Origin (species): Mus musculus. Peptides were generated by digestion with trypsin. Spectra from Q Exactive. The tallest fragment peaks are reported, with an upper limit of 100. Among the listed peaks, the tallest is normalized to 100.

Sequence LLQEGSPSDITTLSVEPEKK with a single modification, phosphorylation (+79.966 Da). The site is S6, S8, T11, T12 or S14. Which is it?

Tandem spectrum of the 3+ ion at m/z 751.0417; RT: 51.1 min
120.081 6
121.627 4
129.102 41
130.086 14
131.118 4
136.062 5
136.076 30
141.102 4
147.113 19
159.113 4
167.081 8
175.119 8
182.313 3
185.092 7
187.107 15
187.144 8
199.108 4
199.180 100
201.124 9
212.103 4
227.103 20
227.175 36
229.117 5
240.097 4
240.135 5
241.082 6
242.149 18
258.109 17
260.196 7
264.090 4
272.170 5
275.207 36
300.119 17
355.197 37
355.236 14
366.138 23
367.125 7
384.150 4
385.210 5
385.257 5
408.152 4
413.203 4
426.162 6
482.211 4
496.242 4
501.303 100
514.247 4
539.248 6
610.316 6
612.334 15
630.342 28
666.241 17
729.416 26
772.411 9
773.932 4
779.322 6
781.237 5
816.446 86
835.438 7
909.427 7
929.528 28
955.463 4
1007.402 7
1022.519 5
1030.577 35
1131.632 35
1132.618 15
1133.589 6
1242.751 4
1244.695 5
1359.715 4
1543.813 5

It is S6, and not S8, that fits y14++ at 772.411 and y14 at 1543.813. Modification at S6 explains y14++ at 772.411, b9 at 1007.402 and y10 at 1131.632; modification at T11 does not. The fragment evidence, y14++ at 772.411, y9 at 1030.577 and y10 at 1131.632, agrees with S6 but not with T12. Site assignment: S6 (LLQEGS[+79.9663]PSDITTLSVEPEKK).

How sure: confident, 99%
Labelled peaks:
129.102: y1-H2O
130.086: y1-NH3
147.113: y1
159.113: int. SV-CO
167.081: int. PS-H2O
185.092: int. PS
187.107: int. SV
199.108: int. EP-CO
199.180: a2
201.124: int. LS
227.103: int. EP
227.175: b2
229.117: int. DI
240.097: int. QE-H2O
242.149: y4-H2O++
258.109: int. QE
275.207: y2
300.119: int. PSD
355.197: int. PEK
355.236: b3
413.203: int. PSDI
501.303: y4
514.247: int. PSDIT
610.316: b6-H3PO4
612.334: y5-H2O
630.342: y5
729.416: y6
772.411: y14++
816.446: y7
835.438: y16-H3PO4++
909.427: b9-H3PO4
929.528: y8
1007.402: b9
1022.519: b10-H3PO4
1030.577: y9
1131.632: y10
1244.695: y11
1359.715: y12
1543.813: y14